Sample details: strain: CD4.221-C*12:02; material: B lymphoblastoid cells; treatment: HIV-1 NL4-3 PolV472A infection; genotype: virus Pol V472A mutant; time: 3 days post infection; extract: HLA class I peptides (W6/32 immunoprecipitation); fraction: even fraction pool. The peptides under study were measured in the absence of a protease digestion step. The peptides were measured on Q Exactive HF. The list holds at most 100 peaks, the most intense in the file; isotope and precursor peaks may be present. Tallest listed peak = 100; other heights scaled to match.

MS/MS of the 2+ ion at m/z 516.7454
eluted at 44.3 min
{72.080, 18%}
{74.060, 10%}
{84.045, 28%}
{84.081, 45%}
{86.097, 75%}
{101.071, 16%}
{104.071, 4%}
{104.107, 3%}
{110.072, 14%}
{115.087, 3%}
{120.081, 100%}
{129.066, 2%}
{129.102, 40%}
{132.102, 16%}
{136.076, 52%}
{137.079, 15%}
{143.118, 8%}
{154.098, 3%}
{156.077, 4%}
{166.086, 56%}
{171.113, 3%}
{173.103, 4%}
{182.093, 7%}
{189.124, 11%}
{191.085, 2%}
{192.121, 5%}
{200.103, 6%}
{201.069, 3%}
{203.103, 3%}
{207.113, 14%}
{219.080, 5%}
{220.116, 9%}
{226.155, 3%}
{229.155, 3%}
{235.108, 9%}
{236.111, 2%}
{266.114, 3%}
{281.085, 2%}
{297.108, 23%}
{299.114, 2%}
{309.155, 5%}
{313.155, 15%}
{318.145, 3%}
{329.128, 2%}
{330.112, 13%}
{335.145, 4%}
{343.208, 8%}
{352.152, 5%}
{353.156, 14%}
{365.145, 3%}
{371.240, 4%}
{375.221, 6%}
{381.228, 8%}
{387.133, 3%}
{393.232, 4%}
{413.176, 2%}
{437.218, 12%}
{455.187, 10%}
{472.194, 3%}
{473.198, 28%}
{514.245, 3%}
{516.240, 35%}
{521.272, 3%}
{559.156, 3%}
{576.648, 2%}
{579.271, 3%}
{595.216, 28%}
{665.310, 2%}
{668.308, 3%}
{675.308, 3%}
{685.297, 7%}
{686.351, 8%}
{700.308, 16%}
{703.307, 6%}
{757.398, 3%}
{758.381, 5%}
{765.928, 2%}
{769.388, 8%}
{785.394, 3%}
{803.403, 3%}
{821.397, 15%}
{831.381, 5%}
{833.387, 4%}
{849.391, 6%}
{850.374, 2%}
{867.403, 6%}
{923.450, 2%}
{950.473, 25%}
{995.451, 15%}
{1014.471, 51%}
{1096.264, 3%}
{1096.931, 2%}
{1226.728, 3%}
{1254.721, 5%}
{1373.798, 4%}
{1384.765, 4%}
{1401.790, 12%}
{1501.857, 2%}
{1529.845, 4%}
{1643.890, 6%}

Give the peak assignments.
166.086 is y1 | 313.155 is y2 | 686.351 is y6 | 833.387 is y7 | 200.103 is b2 | 867.403 is b8 | 769.388 is y7-CH4SO | 182.093 is b2-H2O | 329.128 is b3-H2O | 330.112 is b3-NH3 | 387.133 is b4-NH3 | 514.245 is b5-H2O | 703.307 is b7-NH3 | 803.403 is b8-CH4SO | 849.391 is b8-H2O | 850.374 is b8-NH3 | 101.071 is a1 | 74.060 is immonium T | 84.045 is immonium Q-NH3 | 84.081 is immonium K-NH3 | 120.081 is immonium F

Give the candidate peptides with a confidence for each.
{"QAM(ox)GKTSFF": "99%"}

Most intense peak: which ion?
It is immonium F at m/z 120.081: the immonium ion of phenylalanine.

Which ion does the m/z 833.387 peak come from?
Ion y7 is the peak at m/z 833.387: the last 7 residues (MGKTSFF), charge 1+.

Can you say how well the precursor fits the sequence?
The error is +1.6 ppm relative to the theoretical m/z of 516.7446.